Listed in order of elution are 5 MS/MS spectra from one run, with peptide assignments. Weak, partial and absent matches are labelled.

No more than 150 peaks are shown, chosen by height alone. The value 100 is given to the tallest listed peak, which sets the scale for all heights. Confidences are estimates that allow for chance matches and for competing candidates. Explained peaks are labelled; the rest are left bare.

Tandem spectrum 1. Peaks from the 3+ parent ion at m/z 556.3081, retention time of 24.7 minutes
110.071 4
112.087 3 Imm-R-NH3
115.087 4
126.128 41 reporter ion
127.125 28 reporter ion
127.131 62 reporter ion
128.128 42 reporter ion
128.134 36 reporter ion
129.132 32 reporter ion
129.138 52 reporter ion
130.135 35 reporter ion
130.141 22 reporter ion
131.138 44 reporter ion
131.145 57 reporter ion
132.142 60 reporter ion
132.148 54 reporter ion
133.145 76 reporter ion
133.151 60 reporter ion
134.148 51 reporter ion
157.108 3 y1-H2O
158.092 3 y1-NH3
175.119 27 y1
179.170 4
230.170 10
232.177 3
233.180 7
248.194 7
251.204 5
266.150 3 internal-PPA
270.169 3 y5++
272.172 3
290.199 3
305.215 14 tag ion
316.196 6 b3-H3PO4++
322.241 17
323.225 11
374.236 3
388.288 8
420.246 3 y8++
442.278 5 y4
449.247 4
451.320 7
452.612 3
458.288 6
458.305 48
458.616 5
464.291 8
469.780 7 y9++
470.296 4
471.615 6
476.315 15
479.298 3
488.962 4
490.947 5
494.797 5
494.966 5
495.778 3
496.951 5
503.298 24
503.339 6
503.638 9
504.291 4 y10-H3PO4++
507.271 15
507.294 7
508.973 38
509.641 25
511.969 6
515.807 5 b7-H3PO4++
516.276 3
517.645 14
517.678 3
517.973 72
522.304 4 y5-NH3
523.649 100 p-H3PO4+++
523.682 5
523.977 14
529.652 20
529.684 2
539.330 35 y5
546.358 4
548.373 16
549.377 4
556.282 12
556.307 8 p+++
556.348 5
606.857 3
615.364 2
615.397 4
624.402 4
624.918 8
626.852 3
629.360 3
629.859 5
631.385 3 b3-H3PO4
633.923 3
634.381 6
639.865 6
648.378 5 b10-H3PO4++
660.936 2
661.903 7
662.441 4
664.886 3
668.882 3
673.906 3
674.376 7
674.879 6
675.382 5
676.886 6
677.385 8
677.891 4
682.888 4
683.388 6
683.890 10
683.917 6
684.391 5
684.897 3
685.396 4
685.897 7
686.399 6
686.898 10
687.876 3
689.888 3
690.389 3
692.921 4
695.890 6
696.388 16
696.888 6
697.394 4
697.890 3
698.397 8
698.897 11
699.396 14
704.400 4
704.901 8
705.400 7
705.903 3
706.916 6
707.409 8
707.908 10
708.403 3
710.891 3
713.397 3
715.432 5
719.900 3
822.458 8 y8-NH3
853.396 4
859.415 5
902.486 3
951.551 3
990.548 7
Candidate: [TMTpro]-RTS[Phospho]VGSRPPAVR
Confidence: 80%
Next best: [TMTpro]-RT[Phospho]SVGSRPPAVR (confidence 20%)
Species: Homo sapiens; Observed mass: 1665.902 Da

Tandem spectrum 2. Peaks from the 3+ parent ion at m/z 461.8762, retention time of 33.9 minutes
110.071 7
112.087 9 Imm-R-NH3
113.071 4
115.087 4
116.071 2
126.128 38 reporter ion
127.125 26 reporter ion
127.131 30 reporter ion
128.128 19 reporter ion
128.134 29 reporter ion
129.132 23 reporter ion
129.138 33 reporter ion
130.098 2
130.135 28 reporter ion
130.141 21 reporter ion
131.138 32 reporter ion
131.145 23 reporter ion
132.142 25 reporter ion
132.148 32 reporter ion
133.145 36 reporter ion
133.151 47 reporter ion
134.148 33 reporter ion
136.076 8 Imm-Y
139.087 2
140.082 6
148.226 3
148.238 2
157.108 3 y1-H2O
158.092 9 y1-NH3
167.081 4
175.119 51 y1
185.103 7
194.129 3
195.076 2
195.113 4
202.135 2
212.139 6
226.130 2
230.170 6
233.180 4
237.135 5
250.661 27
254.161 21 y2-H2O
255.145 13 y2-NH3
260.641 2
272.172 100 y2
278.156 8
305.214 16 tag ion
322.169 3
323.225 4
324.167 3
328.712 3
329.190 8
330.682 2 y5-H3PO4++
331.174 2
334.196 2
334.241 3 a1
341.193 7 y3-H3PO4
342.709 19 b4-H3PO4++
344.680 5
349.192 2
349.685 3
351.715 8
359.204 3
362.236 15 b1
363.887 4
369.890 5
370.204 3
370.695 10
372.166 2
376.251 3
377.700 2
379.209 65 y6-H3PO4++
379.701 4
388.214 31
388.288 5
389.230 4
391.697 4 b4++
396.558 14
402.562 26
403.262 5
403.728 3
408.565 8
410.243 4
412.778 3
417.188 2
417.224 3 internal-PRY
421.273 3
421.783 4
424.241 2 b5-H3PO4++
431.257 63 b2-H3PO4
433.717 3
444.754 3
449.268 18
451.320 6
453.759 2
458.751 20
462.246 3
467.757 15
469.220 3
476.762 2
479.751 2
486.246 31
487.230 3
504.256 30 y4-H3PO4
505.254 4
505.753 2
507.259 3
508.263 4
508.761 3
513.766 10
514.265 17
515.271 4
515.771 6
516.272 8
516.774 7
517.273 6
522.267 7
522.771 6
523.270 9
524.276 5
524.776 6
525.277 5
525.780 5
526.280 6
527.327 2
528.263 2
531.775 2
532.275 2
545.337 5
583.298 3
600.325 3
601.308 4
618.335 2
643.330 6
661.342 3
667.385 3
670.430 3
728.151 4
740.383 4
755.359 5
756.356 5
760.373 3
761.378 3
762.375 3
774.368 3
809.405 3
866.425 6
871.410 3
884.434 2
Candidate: [TMTpro]-GS[Phospho]PRYS[Phospho]PR
Confidence: 99%
Next best: nothing close
Cleavages seen: 4 of 7; Species: Homo sapiens; Observed mass: 1382.607 Da

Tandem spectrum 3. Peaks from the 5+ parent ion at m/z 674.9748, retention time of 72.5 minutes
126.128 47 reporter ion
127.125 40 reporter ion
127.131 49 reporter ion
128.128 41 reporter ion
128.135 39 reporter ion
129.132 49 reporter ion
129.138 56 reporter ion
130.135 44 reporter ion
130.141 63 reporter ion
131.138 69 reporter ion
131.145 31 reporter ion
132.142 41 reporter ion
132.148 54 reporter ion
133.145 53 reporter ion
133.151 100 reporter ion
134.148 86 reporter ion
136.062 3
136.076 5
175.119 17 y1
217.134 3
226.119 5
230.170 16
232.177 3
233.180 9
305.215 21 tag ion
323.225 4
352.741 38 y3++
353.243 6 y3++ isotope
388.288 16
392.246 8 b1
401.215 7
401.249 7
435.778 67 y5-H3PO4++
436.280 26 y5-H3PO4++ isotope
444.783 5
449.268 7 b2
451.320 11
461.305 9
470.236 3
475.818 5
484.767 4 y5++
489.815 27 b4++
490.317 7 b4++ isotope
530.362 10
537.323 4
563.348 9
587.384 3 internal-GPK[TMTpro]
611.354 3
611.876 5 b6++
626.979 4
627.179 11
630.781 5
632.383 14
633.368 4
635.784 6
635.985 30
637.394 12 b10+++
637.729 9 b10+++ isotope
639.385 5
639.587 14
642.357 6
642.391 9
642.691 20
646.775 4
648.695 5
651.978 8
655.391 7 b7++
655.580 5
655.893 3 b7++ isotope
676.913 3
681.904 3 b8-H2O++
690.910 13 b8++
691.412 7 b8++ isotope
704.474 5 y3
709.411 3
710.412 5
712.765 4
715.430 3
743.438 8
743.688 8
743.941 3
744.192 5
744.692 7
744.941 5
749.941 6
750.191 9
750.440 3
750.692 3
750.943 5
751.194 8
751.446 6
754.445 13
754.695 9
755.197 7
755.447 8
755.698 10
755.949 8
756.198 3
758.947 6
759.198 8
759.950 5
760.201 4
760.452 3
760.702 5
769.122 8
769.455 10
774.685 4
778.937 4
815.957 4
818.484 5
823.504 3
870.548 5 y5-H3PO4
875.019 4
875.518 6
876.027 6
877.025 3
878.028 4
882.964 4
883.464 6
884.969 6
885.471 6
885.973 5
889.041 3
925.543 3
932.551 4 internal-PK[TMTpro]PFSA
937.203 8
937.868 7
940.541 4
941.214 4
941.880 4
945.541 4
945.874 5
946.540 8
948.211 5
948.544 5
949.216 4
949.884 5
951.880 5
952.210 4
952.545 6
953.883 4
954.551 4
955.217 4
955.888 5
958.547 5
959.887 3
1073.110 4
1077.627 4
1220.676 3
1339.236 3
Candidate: [TMTpro]-SGPK[TMTpro]PFSAPK[TMTpro]PQTS[Phospho]PS[Phospho]PK[TMTpro]R
Confidence: 95%
Next best: nothing close
Cleavages seen: 10 of 18; Species: Homo sapiens; Observed mass: 3369.838 Da

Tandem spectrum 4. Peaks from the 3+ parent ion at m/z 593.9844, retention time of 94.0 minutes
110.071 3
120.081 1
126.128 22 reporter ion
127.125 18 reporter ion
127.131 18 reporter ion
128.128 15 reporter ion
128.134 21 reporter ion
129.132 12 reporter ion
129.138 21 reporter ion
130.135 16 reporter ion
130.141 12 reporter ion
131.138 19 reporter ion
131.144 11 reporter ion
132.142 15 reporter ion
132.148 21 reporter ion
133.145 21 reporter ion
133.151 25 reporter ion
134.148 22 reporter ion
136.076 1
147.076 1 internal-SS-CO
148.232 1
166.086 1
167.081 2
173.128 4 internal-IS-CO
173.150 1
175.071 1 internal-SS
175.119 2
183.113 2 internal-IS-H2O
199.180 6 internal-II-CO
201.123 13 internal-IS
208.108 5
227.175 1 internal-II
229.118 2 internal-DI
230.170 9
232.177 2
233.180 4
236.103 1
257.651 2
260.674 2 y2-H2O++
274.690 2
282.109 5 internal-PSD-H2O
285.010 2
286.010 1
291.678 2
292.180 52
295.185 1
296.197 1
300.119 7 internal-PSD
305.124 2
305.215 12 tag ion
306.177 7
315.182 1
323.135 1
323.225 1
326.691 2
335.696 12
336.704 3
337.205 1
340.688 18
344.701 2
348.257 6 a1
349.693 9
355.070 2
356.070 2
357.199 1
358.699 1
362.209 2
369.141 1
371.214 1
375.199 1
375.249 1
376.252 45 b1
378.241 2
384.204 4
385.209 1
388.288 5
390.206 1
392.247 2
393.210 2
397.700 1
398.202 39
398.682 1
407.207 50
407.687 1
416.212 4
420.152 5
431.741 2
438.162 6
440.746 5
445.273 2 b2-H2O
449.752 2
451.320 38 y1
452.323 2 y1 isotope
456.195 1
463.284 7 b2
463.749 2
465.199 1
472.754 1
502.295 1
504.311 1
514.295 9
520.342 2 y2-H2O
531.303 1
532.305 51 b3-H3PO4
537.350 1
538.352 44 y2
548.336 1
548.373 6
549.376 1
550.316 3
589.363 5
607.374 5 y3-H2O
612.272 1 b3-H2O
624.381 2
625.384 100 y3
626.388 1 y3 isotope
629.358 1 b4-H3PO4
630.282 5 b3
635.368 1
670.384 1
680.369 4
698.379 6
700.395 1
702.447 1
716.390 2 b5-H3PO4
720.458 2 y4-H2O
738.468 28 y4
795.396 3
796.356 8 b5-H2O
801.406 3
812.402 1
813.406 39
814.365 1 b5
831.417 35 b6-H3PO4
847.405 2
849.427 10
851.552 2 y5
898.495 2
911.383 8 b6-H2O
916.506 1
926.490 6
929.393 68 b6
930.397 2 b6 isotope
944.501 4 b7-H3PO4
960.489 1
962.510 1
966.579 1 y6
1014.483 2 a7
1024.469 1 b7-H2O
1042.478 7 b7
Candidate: [TMTpro]-ASS[Phospho]PSDIISSK[TMTpro]
Confidence: 99%
Next best: nothing close
Cleavages seen: 9 of 10; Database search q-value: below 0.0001; Species: Homo sapiens; Observed mass: 1778.931 Da

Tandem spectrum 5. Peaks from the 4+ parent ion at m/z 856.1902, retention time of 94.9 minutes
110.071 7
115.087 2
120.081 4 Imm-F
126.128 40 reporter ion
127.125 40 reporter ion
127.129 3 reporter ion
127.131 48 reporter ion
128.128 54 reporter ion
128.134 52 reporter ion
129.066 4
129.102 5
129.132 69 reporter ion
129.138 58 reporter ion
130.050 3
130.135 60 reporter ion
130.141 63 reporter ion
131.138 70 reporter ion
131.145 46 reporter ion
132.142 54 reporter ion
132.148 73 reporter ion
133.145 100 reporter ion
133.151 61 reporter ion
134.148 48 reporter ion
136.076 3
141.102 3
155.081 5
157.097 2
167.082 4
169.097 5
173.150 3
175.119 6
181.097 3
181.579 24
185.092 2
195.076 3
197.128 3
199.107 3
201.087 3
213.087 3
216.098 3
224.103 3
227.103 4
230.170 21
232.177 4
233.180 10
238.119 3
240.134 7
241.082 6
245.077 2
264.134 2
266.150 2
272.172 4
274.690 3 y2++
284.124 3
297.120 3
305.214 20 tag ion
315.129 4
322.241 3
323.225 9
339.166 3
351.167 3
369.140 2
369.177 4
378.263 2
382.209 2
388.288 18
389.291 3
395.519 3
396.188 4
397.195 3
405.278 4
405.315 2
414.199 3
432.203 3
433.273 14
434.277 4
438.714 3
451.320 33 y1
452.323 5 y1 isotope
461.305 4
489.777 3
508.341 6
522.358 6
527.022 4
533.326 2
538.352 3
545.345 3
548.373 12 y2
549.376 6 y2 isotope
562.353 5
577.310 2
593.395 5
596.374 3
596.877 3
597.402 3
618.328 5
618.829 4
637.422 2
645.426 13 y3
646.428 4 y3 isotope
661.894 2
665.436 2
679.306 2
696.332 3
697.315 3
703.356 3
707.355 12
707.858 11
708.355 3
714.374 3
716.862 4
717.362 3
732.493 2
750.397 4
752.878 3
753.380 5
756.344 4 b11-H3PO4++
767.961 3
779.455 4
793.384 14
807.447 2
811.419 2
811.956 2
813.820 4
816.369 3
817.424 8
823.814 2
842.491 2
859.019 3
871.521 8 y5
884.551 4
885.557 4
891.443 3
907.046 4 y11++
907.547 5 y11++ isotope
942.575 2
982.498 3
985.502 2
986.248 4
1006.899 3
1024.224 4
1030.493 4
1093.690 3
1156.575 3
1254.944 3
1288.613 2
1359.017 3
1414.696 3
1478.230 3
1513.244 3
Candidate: [TMTpro]-AASS[Phospho]DQLRDNS[Phospho]PPPAFK[TMTpro]PEPPK[TMTpro]
Confidence: 25%
Next best: [TMTpro]-AAS[Phospho]SDQLRDNS[Phospho]PPPAFK[TMTpro]PEPPK[TMTpro] (confidence 20%); [TMTpro]-AAS[Phospho]S[Phospho]DQLRDNSPPPAFK[TMTpro]PEPPK[TMTpro] (confidence 10%); something else (confidence 45%)
Observed mass: 3420.732 Da

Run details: Sample origin: Homo sapiens. Experimental condition: material: cortical organoids. Digestion enzyme: trypsin. The measurements used Orbitrap Fusion Lumos as the mass spectrometer and HCD for fragmentation.